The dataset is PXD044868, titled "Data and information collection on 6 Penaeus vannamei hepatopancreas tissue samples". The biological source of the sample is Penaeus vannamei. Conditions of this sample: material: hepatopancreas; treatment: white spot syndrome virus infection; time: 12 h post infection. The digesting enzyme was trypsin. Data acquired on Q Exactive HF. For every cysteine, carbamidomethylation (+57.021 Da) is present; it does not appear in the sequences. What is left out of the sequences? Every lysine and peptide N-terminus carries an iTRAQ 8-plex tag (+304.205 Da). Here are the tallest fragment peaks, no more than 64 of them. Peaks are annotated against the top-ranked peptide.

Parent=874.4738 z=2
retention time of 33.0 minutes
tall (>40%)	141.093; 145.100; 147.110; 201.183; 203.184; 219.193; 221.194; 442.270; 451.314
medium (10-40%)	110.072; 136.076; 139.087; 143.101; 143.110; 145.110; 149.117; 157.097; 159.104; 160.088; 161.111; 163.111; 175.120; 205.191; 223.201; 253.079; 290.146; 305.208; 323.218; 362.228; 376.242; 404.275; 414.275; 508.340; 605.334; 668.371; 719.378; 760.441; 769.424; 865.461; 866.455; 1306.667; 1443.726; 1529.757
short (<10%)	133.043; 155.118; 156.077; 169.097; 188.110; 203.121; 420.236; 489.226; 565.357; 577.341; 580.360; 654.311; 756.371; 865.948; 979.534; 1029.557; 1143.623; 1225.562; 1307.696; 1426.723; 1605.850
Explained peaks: 110.072 (immonium H) | 133.043 (immonium C(cam)) | 136.076 (immonium Y) | 414.275 (a1) | 442.270 (b1) | 451.314 (y1) | 508.340 (y2) | 577.341 (a2) | 605.334 (b2) | 668.371 (y3) | 719.378 (b3) | 769.424 (y4) | 865.461 (parent-H2O++) | 865.948 (parent-NH3++) | 866.455 (b4) | 979.534 (b5) | 1029.557 (y6) | 1143.623 (y7) | 1306.667 (y8)
ID: HYNFLTCGK (near certain, 99%)
Modifications: only the fixed ones; Theoretical neutral mass: 1746.9337 Da; Error: -0.4 ppm; Matched intensity: 25%; From protein: Putative myosin heavy chain, non-muscle-like (C7M84_023302, A0A3R7MQU7); Location: 27-35; Order not shown by the fragments: none